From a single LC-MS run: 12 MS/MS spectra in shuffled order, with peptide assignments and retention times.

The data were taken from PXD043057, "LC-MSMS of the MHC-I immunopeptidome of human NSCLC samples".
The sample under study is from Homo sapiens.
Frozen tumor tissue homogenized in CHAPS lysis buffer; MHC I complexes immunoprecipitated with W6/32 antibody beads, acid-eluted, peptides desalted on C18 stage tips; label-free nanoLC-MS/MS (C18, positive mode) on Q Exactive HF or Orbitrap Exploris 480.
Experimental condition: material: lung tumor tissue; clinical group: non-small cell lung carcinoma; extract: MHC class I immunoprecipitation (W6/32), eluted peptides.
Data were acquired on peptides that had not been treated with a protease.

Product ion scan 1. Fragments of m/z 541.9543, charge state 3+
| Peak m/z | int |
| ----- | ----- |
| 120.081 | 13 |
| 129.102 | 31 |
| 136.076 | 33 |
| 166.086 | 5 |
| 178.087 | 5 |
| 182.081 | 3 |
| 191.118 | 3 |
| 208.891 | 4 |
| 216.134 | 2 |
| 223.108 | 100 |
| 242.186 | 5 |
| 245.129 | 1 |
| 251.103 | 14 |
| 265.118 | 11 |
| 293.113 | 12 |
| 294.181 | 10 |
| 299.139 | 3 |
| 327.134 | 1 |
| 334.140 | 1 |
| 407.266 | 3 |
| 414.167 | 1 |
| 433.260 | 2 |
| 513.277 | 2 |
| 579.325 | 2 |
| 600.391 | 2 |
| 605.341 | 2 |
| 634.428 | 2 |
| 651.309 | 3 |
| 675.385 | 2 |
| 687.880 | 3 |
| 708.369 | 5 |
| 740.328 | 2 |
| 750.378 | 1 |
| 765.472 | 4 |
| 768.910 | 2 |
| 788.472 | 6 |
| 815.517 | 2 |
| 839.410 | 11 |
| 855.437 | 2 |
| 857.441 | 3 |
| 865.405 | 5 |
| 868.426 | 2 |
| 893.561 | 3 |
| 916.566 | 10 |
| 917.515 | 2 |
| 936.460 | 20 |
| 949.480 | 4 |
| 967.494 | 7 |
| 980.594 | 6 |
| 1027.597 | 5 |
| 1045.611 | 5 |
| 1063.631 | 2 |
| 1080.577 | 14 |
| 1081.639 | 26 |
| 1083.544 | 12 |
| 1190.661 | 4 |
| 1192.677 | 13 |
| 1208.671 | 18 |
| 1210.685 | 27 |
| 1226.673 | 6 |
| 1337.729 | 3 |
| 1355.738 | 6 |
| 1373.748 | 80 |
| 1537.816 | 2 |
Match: SYYETSKMKVLKF (confidence 99%)
Assigned peaks:
- immonium F, 120.081
- immonium Y, 136.076
- y1, 166.086
- int SK, 216.134
- a2, 223.108
- int LK, 242.186
- b2, 251.103
- int YE-CO, 265.118
- int YE, 293.113
- y2, 294.181
- int YY-CO, 299.139
- int YY, 327.134
- y3, 407.266
- b3, 414.167
- y5, 634.428
- y6, 765.472
- y12²⁺, 768.910
- y7, 893.561
- y8, 980.594
- y9-H2O, 1063.631
- y9, 1081.639
- y10-H2O, 1192.677
- y10, 1210.685
- y11-H2O, 1355.738
- y11, 1373.748
Another precursor seems to contribute: AFDVAEREF, charge 2, m/z 542.26; its peaks: b3 334.140, y5 651.309, y6 750.378, y7 865.405
Recorded at 70.1 min

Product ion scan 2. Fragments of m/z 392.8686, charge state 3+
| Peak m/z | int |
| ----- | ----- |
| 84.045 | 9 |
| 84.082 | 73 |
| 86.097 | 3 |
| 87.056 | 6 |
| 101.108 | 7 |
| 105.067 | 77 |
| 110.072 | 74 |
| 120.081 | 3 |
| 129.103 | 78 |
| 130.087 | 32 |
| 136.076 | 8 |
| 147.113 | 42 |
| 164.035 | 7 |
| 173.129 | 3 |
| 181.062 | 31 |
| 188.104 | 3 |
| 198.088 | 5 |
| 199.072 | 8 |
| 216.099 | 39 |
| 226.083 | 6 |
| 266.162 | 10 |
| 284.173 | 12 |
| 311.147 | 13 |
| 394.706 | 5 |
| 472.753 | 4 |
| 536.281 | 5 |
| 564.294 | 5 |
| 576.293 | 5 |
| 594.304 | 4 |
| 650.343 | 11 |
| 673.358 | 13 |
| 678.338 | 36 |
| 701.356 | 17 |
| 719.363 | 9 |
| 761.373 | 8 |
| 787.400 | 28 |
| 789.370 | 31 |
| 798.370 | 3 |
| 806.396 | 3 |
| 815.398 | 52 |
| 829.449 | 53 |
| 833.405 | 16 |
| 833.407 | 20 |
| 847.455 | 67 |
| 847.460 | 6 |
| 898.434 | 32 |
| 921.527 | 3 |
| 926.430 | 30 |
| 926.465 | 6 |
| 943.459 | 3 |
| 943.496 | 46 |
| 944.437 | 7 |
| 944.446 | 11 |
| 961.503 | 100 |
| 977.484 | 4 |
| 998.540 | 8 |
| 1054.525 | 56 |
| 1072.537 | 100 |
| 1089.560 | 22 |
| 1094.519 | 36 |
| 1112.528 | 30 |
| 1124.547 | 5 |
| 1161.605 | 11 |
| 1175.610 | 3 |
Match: SQNPRFYHK (confidence 99%)
Assigned peaks:
- immonium Q-NH3, 84.045
- immonium K-NH3, 84.082
- immonium N, 87.056
- immonium K, 101.108
- immonium H, 110.072
- immonium F, 120.081
- y1-H2O, 129.103
- y1-NH3, 130.087
- immonium Y, 136.076
- y1, 147.113
- a2, 188.104
- b2-H2O, 198.088
- b2-NH3, 199.072
- b2, 216.099
- y2-H2O, 266.162
- y2, 284.173
- int PRFY, 564.294
- y4-H2O, 576.293
- y4, 594.304
- int PRFYH, 701.356
- y6, 847.455
- y7, 961.503
- y8-NH3, 1072.537
- y8, 1089.560
Recorded at 19.1 min

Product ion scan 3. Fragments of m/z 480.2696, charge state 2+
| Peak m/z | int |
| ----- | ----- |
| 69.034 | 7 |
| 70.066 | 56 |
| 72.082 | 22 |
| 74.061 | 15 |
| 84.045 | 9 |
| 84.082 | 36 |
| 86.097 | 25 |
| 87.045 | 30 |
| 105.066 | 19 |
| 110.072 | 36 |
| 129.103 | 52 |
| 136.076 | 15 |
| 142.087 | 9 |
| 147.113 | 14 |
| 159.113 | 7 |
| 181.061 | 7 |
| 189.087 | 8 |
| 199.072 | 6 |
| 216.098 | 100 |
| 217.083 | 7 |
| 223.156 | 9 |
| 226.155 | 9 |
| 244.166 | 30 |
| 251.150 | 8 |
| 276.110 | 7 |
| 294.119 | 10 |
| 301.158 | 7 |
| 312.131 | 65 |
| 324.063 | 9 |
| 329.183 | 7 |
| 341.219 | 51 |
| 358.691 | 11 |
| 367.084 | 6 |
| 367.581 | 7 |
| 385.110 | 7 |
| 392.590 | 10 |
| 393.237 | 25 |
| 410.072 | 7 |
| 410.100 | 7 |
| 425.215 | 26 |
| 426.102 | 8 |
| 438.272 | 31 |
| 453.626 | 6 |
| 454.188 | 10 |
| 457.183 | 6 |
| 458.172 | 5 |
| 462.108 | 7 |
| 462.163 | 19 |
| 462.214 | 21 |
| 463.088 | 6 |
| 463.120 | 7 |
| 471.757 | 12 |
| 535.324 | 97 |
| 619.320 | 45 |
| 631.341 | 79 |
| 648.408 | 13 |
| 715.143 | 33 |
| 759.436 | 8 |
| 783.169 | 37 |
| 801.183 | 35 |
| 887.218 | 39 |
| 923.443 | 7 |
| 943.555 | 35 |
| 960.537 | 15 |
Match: SSHLPPPPK (confidence 99%)
Assigned peaks:
- immonium P, 70.066
- immonium K-NH3, 84.082
- immonium L/I, 86.097
- immonium H, 110.072
- y1-H2O, 129.103
- y1, 147.113
- int HL-CO, 223.156
- y2-H2O, 226.155
- y2, 244.166
- int HL, 251.150
- b3-H2O, 294.119
- b6-H2O²⁺, 301.158
- b3, 312.131
- y3, 341.219
- b7²⁺, 358.691
- y7²⁺, 393.237
- b4, 425.215
- y4, 438.272
- precursor-NH3²⁺, 471.757
- y5, 535.324
- b6, 619.320
- y6, 648.408
Recorded at 25.1 min

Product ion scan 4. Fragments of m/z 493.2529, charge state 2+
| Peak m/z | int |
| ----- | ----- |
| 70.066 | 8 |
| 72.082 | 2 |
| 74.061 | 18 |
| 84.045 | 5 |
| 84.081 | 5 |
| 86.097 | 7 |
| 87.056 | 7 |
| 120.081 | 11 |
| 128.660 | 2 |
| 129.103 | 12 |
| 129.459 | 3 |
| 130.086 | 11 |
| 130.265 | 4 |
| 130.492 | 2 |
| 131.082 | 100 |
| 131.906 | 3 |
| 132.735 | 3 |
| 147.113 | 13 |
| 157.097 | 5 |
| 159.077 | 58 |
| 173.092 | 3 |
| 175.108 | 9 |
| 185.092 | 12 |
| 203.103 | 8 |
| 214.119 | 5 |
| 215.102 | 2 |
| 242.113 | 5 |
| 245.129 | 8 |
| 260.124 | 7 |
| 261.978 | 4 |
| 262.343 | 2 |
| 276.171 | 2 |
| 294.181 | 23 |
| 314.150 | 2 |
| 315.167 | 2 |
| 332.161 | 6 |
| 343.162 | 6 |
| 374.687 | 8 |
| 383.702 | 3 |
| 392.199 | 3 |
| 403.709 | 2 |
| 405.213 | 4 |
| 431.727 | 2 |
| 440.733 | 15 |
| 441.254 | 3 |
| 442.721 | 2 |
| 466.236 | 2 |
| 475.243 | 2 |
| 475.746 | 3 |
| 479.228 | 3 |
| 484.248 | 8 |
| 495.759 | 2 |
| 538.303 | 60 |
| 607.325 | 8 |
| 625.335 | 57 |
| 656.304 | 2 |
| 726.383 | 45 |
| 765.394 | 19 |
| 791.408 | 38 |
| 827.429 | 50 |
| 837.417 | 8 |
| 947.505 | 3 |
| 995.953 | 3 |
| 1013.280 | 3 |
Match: SATTSPFFK (confidence 99%)
Assigned peaks:
- immonium P, 70.066
- immonium T, 74.061
- immonium K-NH3, 84.081
- immonium F, 120.081
- y1-H2O, 129.103
- y1-NH3, 130.086
- a2, 131.082
- y1, 147.113
- int SP-CO, 157.097
- b2, 159.077
- int AT, 173.092
- int TT-CO, 175.108
- int SP, 185.092
- int TT, 203.103
- b3-H2O, 242.113
- int PF, 245.129
- b3, 260.124
- y2-H2O, 276.171
- y2, 294.181
- int SPF-H2O, 314.150
- int SPF, 332.161
- b4-H2O, 343.162
- int PFF, 392.199
- y7-H2O²⁺, 405.213
- y8-H2O²⁺, 440.733
- y3, 441.254
- int SPFF, 479.228
- precursor-H2O²⁺, 484.248
- y4, 538.303
- y5-H2O, 607.325
- y5, 625.335
- y6, 726.383
- y7, 827.429
Recorded at 59.9 min

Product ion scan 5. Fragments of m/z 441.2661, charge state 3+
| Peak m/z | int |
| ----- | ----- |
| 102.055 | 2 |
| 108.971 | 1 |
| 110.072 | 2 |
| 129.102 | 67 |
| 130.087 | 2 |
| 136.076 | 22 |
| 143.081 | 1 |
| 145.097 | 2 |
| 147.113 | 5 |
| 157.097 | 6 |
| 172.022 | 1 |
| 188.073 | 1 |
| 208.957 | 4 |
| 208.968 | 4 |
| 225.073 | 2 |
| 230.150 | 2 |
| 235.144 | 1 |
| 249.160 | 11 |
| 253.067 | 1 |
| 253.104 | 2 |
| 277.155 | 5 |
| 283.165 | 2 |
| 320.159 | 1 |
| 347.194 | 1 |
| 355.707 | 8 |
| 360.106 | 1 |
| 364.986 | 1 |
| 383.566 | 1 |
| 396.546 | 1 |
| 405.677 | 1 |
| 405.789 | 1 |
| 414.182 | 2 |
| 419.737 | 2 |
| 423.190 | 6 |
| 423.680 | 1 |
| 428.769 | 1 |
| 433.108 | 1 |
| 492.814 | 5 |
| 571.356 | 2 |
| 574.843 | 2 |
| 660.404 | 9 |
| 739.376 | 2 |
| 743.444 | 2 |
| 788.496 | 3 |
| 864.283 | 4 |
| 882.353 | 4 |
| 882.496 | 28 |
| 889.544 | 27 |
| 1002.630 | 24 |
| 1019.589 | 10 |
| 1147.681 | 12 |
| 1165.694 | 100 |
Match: GVYLTKKEQKK (confidence 99%)
Assigned peaks:
- immonium E, 102.055
- a2, 129.102
- y1-NH3, 130.087
- immonium Y, 136.076
- y1, 147.113
- b2, 157.097
- int TK, 230.150
- int YL-CO, 249.160
- int YL, 277.155
- b3, 320.159
- y8-H2O²⁺, 492.814
- y9-NH3²⁺, 574.843
- y5, 660.404
- y6, 788.496
- y7, 889.544
- y8, 1002.630
- y9-H2O, 1147.681
- y9, 1165.694
Recorded at 13.2 min

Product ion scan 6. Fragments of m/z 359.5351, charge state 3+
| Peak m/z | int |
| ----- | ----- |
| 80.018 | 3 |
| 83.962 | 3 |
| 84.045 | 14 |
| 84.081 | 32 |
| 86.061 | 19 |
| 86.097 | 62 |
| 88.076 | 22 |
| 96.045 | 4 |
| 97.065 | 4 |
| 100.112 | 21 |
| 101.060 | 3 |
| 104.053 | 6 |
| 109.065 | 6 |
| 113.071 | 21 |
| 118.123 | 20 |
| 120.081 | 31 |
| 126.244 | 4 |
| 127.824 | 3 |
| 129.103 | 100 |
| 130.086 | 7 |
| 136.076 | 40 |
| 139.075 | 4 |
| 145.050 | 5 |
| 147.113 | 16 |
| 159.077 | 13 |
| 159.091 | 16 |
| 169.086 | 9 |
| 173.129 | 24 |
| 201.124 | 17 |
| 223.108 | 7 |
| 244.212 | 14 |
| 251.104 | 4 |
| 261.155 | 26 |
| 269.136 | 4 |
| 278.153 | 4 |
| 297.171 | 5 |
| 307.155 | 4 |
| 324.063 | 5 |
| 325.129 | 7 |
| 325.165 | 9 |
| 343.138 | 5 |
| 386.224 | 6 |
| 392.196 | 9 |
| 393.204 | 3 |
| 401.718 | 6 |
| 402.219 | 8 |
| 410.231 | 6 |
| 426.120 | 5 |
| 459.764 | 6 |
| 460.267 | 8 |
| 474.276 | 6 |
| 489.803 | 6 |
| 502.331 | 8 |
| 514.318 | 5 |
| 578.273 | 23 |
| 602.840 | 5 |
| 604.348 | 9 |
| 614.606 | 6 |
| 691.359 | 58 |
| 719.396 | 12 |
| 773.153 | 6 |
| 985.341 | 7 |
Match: GTVKIWNMK (confidence 99%)
Assigned peaks:
- immonium K-NH3, 84.081
- immonium L/I, 86.097
- immonium M, 104.053
- y1-H2O, 129.103
- y1-NH3, 130.086
- y1, 147.113
- b2, 159.077
- immonium W, 159.091
- y2, 278.153
- y3, 392.196
- y6-NH3²⁺, 401.718
- y6²⁺, 410.231
- y7²⁺, 459.764
- y4, 578.273
- y5, 691.359
Recorded at 60.0 min

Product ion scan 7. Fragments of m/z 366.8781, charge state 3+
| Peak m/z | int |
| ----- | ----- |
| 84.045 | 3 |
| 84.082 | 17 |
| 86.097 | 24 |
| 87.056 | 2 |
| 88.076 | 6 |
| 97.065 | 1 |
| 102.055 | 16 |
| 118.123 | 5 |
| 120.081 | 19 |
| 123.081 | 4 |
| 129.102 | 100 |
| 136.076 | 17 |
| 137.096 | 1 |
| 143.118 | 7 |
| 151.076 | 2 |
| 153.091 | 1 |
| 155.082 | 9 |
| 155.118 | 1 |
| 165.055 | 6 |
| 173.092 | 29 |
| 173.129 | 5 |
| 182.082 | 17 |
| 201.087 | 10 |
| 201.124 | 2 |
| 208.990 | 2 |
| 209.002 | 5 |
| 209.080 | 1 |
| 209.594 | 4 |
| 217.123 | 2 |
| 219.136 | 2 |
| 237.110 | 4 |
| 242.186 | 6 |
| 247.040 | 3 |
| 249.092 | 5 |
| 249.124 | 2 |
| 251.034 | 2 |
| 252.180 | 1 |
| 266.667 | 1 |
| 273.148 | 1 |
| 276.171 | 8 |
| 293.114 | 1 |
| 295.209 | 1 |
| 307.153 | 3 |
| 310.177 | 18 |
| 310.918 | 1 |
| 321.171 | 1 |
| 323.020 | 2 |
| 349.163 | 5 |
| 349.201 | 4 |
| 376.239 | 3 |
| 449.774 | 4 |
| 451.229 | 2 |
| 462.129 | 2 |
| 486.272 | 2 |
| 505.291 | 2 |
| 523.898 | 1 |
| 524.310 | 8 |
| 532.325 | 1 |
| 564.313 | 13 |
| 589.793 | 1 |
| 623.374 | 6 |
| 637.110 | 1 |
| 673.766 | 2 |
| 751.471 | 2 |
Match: AEFKVTIKY (confidence 99%)
Assigned peaks:
- immonium E-H2O, 84.045
- immonium K-NH3, 84.082
- immonium L/I, 86.097
- immonium E, 102.055
- immonium F, 120.081
- immonium Y, 136.076
- a2, 173.092
- y1, 182.082
- b2, 201.087
- y2, 310.177
- y6²⁺, 376.239
- y7²⁺, 449.774
- y8-H2O²⁺, 505.291
- y4, 524.310
- y5, 623.374
- y6, 751.471
Recorded at 67.8 min

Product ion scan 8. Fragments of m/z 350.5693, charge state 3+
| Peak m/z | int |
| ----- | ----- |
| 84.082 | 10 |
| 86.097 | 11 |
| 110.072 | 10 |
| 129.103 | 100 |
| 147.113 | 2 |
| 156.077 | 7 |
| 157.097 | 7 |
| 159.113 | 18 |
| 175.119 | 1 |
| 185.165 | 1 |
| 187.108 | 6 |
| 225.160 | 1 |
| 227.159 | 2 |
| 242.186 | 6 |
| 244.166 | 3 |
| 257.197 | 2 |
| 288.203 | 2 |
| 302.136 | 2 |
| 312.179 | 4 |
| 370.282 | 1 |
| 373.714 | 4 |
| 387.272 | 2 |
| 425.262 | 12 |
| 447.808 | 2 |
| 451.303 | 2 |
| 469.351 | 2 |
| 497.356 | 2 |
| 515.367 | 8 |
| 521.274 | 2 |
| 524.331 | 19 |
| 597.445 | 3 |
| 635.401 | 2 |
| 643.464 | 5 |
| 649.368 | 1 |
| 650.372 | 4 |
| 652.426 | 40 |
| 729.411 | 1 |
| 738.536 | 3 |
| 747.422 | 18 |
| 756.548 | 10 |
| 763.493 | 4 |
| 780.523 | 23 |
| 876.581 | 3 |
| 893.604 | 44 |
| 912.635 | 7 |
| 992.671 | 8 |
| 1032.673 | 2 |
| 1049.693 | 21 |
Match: GVLKKVIRH (confidence 99%)
Assigned peaks:
- immonium K-NH3, 84.082
- immonium L/I, 86.097
- immonium H, 110.072
- a2, 129.103
- y1, 156.077
- b2, 157.097
- a3, 242.186
- int KK, 257.197
- y2, 312.179
- int LKK, 370.282
- y3, 425.262
- int VLKK, 469.351
- int KVIR, 497.356
- y4, 524.331
- y5-NH3, 635.401
- y5, 652.426
- y6-NH3, 763.493
- y6, 780.523
- y7-NH3, 876.581
- y7, 893.604
- y8, 992.671
- precursor, 1049.693
Recorded at 21.9 min

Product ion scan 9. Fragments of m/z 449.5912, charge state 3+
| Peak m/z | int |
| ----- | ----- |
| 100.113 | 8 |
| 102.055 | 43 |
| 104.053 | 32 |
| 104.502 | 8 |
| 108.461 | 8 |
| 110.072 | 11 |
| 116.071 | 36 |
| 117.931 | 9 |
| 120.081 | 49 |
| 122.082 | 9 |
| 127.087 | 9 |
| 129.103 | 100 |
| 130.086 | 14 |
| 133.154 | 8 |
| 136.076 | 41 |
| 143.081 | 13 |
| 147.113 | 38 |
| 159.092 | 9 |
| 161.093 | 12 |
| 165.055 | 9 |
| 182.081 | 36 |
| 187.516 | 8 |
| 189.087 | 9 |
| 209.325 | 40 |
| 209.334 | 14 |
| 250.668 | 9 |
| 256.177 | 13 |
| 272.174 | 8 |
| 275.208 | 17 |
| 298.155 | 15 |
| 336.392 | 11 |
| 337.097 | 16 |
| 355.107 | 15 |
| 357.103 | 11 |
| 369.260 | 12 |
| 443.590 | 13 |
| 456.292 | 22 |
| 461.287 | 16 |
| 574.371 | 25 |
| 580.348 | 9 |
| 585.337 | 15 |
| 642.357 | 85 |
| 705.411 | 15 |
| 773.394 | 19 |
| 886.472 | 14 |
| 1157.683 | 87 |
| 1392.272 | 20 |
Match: RVISEGMLWKK (confidence 99%)
Assigned peaks:
- immonium E, 102.055
- immonium M, 104.053
- b2-NH3²⁺, 120.081
- y1-H2O, 129.103
- y1-NH3, 130.086
- y1, 147.113
- immonium W, 159.092
- b2, 256.177
- y2, 275.208
- b3, 369.260
- precursor-H2O³⁺, 443.590
- b4, 456.292
- y3, 461.287
- y4, 574.371
- b5, 585.337
- b6, 642.357
- y5, 705.411
- b7, 773.394
- b8, 886.472
Recorded at 56.9 min

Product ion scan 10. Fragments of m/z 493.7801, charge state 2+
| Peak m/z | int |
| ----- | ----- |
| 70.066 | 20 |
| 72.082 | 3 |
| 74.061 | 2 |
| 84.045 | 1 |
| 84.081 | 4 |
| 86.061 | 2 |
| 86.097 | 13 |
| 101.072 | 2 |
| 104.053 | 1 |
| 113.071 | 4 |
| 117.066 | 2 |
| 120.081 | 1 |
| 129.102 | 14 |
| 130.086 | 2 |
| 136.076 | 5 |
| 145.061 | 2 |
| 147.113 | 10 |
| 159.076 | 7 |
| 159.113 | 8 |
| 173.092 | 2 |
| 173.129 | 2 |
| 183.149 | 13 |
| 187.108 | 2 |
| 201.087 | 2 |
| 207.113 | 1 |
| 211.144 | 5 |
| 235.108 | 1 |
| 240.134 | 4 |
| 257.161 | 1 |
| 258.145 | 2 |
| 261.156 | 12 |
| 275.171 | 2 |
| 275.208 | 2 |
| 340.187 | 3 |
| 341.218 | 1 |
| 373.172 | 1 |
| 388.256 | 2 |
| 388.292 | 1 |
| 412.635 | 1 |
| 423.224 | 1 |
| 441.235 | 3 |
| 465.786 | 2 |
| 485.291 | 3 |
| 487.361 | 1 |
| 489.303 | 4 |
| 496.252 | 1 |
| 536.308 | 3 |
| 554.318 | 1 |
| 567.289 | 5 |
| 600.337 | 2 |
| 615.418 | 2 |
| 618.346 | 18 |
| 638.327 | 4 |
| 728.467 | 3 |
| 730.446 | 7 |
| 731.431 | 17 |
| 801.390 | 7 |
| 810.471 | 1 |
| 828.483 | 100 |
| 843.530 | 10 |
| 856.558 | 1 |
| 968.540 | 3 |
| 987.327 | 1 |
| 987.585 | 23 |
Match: GTPLETIQK (confidence 99%)
Assigned peaks:
- immonium P, 70.066
- immonium T, 74.061
- immonium E-H2O, 84.045
- immonium K-NH3, 84.081
- immonium L/I, 86.097
- immonium Q, 101.072
- y1-H2O, 129.102
- y1-NH3, 130.086
- y1, 147.113
- b2, 159.076
- int PL-CO, 183.149
- int PL, 211.144
- y2-H2O, 257.161
- y2-NH3, 258.145
- y2, 275.171
- int PLE, 340.187
- y3, 388.256
- int TPLE, 441.235
- y4, 489.303
- int PLETI, 554.318
- y5-H2O, 600.337
- y5, 618.346
- y6, 731.431
- y7-H2O, 810.471
- y7, 828.483
Recorded at 45.2 min

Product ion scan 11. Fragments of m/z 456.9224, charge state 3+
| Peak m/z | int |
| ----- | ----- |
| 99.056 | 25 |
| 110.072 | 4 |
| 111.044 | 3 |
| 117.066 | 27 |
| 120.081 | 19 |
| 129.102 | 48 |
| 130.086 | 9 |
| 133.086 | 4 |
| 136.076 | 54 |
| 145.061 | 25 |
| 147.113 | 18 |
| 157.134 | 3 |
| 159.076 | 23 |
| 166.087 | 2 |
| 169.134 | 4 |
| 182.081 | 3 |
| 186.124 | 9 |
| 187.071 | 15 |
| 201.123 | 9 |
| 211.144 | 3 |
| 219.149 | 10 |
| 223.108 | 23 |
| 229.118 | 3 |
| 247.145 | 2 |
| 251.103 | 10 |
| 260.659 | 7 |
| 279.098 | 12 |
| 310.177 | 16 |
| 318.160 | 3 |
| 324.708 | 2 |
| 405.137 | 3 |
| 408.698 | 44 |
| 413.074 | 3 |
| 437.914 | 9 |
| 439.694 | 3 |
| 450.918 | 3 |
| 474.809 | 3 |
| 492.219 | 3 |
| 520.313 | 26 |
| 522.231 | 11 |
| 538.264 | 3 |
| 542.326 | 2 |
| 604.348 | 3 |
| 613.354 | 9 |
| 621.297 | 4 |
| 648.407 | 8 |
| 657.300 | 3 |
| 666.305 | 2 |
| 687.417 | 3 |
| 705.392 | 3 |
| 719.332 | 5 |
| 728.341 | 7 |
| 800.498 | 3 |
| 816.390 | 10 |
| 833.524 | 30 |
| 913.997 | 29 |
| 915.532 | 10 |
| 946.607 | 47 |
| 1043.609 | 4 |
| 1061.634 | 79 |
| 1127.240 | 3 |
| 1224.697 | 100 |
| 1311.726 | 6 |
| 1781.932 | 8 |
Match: GSYDLGKKPIYK (confidence 99%)
Assigned peaks:
- a2, 117.066
- y1-H2O, 129.102
- y1-NH3, 130.086
- immonium Y, 136.076
- b2, 145.061
- y1, 147.113
- int GK, 186.124
- int DL-CO, 201.123
- int PI, 211.144
- int SY-CO, 223.108
- int DL, 229.118
- int SY, 251.103
- y4²⁺, 260.659
- int YD, 279.098
- y2, 310.177
- y5²⁺, 324.708
- b4-H2O, 405.137
- y11³⁺, 437.914
- precursor-H2O³⁺, 450.918
- y4, 520.313
- y5, 648.407
- y7, 833.524
- y8, 946.607
- y9, 1061.634
- y10, 1224.697
- y11, 1311.726
Recorded at 38.4 min

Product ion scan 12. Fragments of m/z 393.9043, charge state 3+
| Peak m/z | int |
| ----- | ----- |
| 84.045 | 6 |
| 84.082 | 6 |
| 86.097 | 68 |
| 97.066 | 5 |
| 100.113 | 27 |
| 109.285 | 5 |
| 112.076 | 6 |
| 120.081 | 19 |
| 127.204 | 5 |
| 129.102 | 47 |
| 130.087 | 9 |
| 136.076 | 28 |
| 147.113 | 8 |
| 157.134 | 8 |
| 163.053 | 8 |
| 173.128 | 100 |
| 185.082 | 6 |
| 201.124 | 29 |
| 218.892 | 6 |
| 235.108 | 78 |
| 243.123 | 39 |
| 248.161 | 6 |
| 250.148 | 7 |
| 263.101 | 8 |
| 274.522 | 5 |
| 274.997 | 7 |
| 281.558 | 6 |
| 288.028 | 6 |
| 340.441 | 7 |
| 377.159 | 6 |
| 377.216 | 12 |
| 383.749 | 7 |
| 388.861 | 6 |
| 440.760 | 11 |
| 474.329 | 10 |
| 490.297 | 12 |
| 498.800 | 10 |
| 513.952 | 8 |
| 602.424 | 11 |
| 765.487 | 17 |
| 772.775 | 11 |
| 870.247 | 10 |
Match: SIVDYKLITK (confidence 99%)
Assigned peaks:
- immonium K-NH3, 84.082
- immonium L/I, 86.097
- y1-H2O, 129.102
- y1-NH3, 130.087
- immonium Y, 136.076
- y1, 147.113
- a2, 173.128
- b2, 201.124
- y2, 248.161
- y7²⁺, 440.760
- y4, 474.329
- y8²⁺, 490.297
- y5, 602.424
- y6, 765.487
Recorded at 62.9 min